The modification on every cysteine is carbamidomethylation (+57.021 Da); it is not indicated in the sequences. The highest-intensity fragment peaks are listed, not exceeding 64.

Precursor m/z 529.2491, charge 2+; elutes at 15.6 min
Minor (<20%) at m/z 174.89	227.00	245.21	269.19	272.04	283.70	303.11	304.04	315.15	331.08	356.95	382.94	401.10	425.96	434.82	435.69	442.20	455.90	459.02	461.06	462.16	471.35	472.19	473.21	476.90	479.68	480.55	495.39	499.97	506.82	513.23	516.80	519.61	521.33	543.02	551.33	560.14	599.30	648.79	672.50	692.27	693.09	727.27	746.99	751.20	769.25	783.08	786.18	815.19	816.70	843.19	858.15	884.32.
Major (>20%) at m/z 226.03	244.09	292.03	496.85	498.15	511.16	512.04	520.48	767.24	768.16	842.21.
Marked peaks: {"y1 +R": 174.89, "y2 +P": 272.04, "y3 +E": 401.10, "y4 +P": 498.15, "y5 +T": 599.30, "y6 +Q": 727.27, "y7 +D": 842.21, "b3 +SQD": 331.08, "b4 +Q": 459.02, "b5 +T": 560.14, "b7 +PE": 786.18, "b5-NH3": 543.02, "a3": 303.11, "parent-H2O^2": 520.48, "y7 iso1": 843.19}
ID: SQDQTPEPR (99%)
Modifications: none | Precursor error: +0.0 ppm | Matched intensity: 25% | Bonds covered: 7 of 8 | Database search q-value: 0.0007 | Order taken from the database: S1-Q2

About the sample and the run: The enzyme used for digestion was trypsin. Dissociation method: CID. Fragments were measured at unit resolution, so match them within 0.5 m/z.